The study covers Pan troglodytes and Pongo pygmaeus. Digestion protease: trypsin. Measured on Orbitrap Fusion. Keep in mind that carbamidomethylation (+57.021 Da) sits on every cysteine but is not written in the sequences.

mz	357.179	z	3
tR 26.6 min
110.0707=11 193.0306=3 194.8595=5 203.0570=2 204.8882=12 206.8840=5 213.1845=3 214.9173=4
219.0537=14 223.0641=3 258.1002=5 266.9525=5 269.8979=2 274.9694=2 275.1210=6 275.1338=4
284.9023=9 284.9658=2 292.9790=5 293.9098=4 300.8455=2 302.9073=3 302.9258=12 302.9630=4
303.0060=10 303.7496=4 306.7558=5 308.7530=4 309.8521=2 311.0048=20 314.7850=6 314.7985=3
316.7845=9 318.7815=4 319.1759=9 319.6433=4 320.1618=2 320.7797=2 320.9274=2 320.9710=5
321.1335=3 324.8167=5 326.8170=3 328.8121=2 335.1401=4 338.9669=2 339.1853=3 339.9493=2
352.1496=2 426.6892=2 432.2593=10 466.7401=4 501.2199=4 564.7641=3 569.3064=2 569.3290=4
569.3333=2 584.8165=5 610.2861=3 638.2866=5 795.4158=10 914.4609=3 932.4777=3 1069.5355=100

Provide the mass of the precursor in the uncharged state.
1068.515 Da, i.e. (m/z − 1.00728) × 3.

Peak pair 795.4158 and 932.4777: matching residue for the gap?
The match is histidine (H): gap 137.0619, residue mass 137.0589.

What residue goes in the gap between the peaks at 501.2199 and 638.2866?
gap=137.0667; residue=histidine (H); residue mass=137.0589

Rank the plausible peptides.
HHPEHLSGR
Certainty: very likely

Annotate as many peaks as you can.
110.0707 (immonium H); 275.1210 (b2); 319.1759 (y3); 319.6433 (b5++); 432.2593 (y4); 466.7401 (y8++); 501.2199 (b4); 569.3064 (y5); 610.2861 (a5); 638.2866 (b5); 795.4158 (y7); 914.4609 (y8-H2O); 932.4777 (y8); 1069.5355 (p)

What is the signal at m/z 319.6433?
The peak at m/z 319.6433 comes from b5++, that is, the first 5 residues (HHPEH), charge 2+.

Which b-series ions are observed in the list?
b2, b4 and b5.